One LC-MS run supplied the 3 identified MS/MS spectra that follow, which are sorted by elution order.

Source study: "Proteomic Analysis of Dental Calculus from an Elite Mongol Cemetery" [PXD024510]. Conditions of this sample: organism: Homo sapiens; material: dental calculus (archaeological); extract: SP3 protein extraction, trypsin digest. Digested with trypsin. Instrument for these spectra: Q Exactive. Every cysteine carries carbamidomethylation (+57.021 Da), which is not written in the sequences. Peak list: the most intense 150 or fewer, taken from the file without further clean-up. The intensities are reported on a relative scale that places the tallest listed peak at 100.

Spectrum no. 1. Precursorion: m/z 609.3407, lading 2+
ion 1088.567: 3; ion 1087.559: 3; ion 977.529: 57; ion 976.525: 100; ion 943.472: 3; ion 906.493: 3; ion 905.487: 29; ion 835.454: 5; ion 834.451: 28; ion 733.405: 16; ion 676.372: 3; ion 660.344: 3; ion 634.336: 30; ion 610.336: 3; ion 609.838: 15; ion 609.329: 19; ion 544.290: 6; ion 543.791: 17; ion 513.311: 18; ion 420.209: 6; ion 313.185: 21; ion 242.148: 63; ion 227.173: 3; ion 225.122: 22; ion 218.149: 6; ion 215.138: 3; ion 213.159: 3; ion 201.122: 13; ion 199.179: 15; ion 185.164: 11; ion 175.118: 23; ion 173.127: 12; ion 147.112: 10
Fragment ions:
147.112  y1 +K
218.149  y2 +A
420.209  y4 +SD
634.336  y6 +TL
733.405  y7 +V
834.451  y8 +T
905.487  y9 +A
976.525  y10 +A
242.148  b2 +IQ
313.185  b3 +A
201.122  y2-NH3
1087.559  y11-NH3
543.791  y11-H2O++
225.122  b2-NH3
215.138  internal TL
544.290  y11-H2O++ isotope
835.454  y8 isotope
906.493  y9 isotope
977.529  y10 isotope
1088.567  y11-NH3 isotope
Interpretation: IQAATVTLSDAK 0.99
Precursor mass error: +0.4 ppm
Backbone bonds with an ion: 8 of 11

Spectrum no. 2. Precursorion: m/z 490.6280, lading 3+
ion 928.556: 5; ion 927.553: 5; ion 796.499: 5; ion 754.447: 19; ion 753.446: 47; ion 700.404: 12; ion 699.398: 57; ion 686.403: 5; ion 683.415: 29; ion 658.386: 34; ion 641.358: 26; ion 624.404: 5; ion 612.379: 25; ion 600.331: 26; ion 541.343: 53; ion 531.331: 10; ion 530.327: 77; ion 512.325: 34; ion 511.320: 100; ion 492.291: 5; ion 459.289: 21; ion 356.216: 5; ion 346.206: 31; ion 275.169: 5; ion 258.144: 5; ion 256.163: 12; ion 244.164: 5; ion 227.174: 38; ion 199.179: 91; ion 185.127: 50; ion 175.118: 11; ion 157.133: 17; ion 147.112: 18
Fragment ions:
147.112  y1 +K
275.169  y2 +Q
346.206  y3 +A
459.289  y4 +L
530.327  y5 +A
658.386  y6 +Q
927.553  y9 +GVI
600.331  b6
699.398  b7 +V
258.144  y2-NH3
641.358  y6-NH3
256.163  internal ALA
531.331  y5 isotope
700.404  b7 isotope
928.556  y9 isotope
Interpretation: VSDKLGVIQALAQK 0.99
Precursor mass error: +0.6 ppm
Backbone bonds with an ion: 9 of 13

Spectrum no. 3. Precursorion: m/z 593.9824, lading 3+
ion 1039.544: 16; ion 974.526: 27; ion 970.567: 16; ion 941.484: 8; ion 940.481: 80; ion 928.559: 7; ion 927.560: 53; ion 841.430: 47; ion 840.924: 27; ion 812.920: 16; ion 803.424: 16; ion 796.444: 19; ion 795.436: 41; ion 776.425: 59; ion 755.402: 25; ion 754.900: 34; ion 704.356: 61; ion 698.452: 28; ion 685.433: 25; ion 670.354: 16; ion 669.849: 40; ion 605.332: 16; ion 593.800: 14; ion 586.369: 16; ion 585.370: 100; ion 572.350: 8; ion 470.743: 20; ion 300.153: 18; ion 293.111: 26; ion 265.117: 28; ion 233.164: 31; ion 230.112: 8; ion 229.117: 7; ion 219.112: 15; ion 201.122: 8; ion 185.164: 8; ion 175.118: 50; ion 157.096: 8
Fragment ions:
175.118  y1 +R
704.356  y6
803.424  y7 +V
940.481  y8 +H
470.743  y8++
1039.544  y9 +V
605.332  y11++ +GL
669.849  y12++ +E
754.900  y14++ +GI
840.924  y16++ +GD
157.096  b2 +VG
300.153  internal GIE
670.354  y12++ isotope
755.402  y14++ isotope
841.430  y16++ isotope
941.484  y8 isotope
Interpretation: VGDGIEGLVHVSELAER 0.99
Precursor mass error: +5.1 ppm
Backbone bonds with an ion: 10 of 16